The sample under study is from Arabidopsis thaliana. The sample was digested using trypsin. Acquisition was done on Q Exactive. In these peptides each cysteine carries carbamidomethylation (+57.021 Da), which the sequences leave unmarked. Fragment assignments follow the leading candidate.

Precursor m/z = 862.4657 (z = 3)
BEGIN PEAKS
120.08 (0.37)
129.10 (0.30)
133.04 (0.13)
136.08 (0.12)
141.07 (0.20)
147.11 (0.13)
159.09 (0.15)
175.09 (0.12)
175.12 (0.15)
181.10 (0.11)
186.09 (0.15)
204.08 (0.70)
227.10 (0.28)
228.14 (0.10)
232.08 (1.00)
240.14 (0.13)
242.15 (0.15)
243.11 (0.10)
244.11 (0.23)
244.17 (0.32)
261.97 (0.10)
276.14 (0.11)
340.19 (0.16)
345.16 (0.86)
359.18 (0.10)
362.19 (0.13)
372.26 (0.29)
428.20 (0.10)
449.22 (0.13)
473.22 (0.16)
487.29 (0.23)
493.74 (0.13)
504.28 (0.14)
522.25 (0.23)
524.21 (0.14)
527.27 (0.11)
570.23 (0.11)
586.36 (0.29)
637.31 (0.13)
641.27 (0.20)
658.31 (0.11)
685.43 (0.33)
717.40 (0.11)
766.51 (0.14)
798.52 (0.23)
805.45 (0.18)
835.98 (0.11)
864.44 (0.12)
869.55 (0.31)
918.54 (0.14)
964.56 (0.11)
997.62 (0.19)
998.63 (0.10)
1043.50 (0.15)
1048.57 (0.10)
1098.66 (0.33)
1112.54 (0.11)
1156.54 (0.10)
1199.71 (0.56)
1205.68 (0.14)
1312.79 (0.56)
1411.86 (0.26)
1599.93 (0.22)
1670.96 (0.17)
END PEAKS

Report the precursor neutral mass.
Result 2584.375 Da; calc: (m/z − 1.00728) × 3.

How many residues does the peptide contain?
Its length is 25 residues.

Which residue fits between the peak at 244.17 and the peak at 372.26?
Peak-to-peak difference 128.09; matches lysine (K), residue mass 128.09.

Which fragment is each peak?
- y1-H2O+, 129.10
- a1+, 133.04
- y1+, 147.11
- internal-NA, 186.09
- a2+, 204.08
- internal-VAG, 228.14
- b2+, 232.08
- internal-LQ, 242.15
- internal-QN, 243.11
- y2+, 244.17
- b3+, 345.16
- internal-VAGM, 359.18
- y3+, 372.26
- b4+, 473.22
- y4+, 487.29
- b5-NH3+, 570.23
- y5+, 586.36
- b6-NH3+, 641.27
- b6+, 658.31
- y6+, 685.43
- y7+, 798.52
- y16++, 835.98
- y8+, 869.55
- y19++, 964.56
- y9+, 997.62
- b11+, 1043.50
- y10+, 1098.66
- b12-H2O+, 1156.54
- y11+, 1199.71
- y12+, 1312.79
- y13+, 1411.86
- y15+, 1599.93
- y16+, 1670.96

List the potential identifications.
CALQNAASVAGMVLTTQAIVVDKPK 99%